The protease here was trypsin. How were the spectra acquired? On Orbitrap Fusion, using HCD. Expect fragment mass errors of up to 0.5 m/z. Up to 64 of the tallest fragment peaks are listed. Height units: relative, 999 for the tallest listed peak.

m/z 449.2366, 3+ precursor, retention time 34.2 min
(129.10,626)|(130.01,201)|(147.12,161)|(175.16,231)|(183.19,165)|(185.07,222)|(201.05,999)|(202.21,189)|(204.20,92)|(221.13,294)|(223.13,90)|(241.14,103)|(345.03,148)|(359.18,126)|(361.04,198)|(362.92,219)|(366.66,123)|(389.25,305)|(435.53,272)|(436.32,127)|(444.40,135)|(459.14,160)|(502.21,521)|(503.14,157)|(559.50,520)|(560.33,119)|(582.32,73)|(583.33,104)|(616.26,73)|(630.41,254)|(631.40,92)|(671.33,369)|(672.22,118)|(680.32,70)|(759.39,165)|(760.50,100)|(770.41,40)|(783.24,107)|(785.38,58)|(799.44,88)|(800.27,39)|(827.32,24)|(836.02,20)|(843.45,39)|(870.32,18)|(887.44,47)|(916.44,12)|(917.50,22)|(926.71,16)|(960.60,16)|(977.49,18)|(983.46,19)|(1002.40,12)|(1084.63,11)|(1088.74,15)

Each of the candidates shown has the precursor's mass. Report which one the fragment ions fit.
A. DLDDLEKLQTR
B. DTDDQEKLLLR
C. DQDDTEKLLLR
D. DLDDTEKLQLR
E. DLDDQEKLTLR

E, that is, DLDDQEKLTLR.

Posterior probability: 0.99
Fragment assignments: 175.16 y1+ | 201.05 a2+ | 389.25 y3+ | 444.40 y7++ | 459.14 b4+ | 502.21 y4+ or y8++ | 559.50 y9++ | 616.26 y10++ | 630.41 y5+ | 631.40 y5+ iso1 | 759.39 y6+ | 760.50 y6+ iso1 | 827.32 b7-NH3+ | 887.44 y7+